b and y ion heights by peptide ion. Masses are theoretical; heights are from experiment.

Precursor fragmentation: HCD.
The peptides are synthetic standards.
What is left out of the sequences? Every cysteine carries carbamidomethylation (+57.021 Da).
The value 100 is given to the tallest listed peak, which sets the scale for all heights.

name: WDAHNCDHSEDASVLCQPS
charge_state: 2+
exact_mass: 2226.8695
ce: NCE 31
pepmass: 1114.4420
Product m/z int         label
1897.723    7           b(16)
1737.692    16          b(15)
1624.608    24          b(14)
1525.540    18          b(13)
1438.508    20          b(12)
1367.471    23          b(11)
1252.444    19          b(10)
1123.401    9           b(9)
1036.369    18          b(8)
1013.394    17          b(17)++
949.365     14          b(16)++
899.310     20          b(7)
869.350     51          b(15)++
812.808     69          b(14)++
784.283     8           b(6)
763.273     96          b(13)++
719.757     63          b(12)++
684.239     40          b(11)++
626.725     10          b(10)++
624.253     11          b(5)
562.204     7           b(9)++
510.210     14          b(4)
491.192     13          y(4)
331.161     14          y(3)
302.114     8           b(2)
203.103     100         y(2)
106.050     13          y(1)
//

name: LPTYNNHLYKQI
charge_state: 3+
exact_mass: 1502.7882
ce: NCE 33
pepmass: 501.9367
Product m/z int         label
1293.659    10          y(10)
1192.611    16          y(9)
1116.547    7           b(9)
1029.548    21          y(8)
953.484     4           b(8)
915.505     12          y(7)
840.400     62          b(7)
801.462     15          y(6)
703.341     9           b(6)
695.859     62          y(11)++
686.854     14          b(11)++
664.403     22          y(5)
647.333     100         y(10)++
596.809     50          y(9)++
589.298     4           b(5)
558.777     6           b(9)++
551.319     52          y(4)
515.277     21          y(8)++
420.704     42          b(7)++
401.235     12          y(6)++
388.255     61          y(3)
312.192     4           b(3)
260.160     62          y(2)
211.144     32          b(2)
132.102     37          y(1)
//

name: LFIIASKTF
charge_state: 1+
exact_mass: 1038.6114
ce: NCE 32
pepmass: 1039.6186
Product m/z int         label
874.540     19          b(8)
666.382     9           y(6)
645.397     8           b(6)
558.365     15          b(5)
553.298     13          y(5)
487.328     12          b(4)
482.261     13          y(4)
395.229     14          y(3)
374.244     88          b(3)
261.160     100         b(2)
//

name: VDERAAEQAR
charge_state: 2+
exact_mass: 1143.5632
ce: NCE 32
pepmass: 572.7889
Product m/z int         label
970.459     1           b(9)
899.422     1           b(8)
771.363     2           b(7)
645.331     3           y(6)
642.321     1           b(6)
574.294     2           y(5)
571.283     1           b(5)
523.255     1           y(9)++
503.257     1           y(4)
500.246     1           b(4)
485.733     1           b(9)++
465.741     100         y(8)++
450.215     1           b(8)++
401.220     6           y(7)++
374.215     3           y(3)
344.145     1           b(3)
286.145     1           b(5)++
246.156     1           y(2)
215.103     1           b(2)
175.119     4           y(1)
//

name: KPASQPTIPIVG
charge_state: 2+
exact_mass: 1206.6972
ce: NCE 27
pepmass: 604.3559
Product m/z int         label
1033.604    72          b(10)
920.520     2           b(9)
823.467     100         b(8)
710.383     5           b(7)
696.429     3           y(7)
609.336     2           b(6)
566.840     10          b(11)++
517.306     17          b(10)++
512.283     10          b(5)
498.329     1           y(5)
460.764     56          b(9)++
412.237     5           b(8)++
385.245     59          y(4)
384.224     1           b(4)
355.695     2           b(7)++
297.192     1           b(3)
288.192     1           y(3)
226.155     5           b(2)
175.108     42          y(2)
//

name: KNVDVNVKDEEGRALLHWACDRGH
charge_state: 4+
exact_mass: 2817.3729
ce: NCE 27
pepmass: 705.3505
Product m/z int         label
1239.091    7           y(21)++
1025.487    10          y(17)++
1012.542    4           b(9)
961.440     22          y(16)++
959.511     40          b(17)++
903.926     10          y(15)++
901.373     43          y(7)
897.433     100         y(23)+++
890.981     25          b(16)++
859.419     46          y(22)+++
834.439     7           b(15)++
826.396     48          y(21)+++
817.401     4           b(21)+++
788.054     30          y(20)+++
774.884     7           y(13)++
769.420     10          b(7)
755.031     15          y(19)+++
725.715     15          b(19)+++
717.017     10          y(18)+++
715.294     68          y(6)
683.994     12          y(17)+++
670.352     7           b(6)
668.322     4           y(11)++
644.257     35          y(5)
641.296     8           y(16)+++
640.010     42          b(17)+++
602.953     26          y(15)+++
594.323     7           b(16)+++
559.939     5           y(14)+++
556.309     8           b(5)
519.720     22          y(8)++
516.925     9           y(13)+++
506.775     4           b(9)++
484.226     6           y(4)
457.241     17          b(4)
451.190     50          y(7)++
369.199     11          y(3)
342.214     11          b(3)
243.145     9           b(2)
213.098     5           y(2)
156.077     38          y(1)
//

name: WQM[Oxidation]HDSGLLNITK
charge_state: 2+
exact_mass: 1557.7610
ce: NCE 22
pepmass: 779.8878
Product m/z int         label
1311.615    53          b(11)
1244.630    54          y(11)
1097.595    42          y(10)
960.536     21          y(9)
845.509     57          y(8)
714.266     23          b(5)
622.819     100         y(11)++
599.769     25          b(10)++
475.287     26          y(4)
361.245     21          y(3)
315.145     26          b(2)
248.160     65          y(2)
147.113     13          y(1)
//

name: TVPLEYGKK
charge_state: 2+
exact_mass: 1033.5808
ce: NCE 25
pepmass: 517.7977
Product m/z int         label
888.483     1           b(8)
834.472     44          y(7)
737.419     1           y(6)
703.366     1           b(6)
624.335     2           y(5)
540.303     1           b(5)
495.293     1           y(4)
467.274     1           y(8)++
417.740     100         y(7)++
411.260     1           b(4)
369.213     1           y(6)++
332.229     1           y(3)
298.176     1           b(3)
275.208     1           y(2)
201.123     16          b(2)
147.113     1           y(1)
//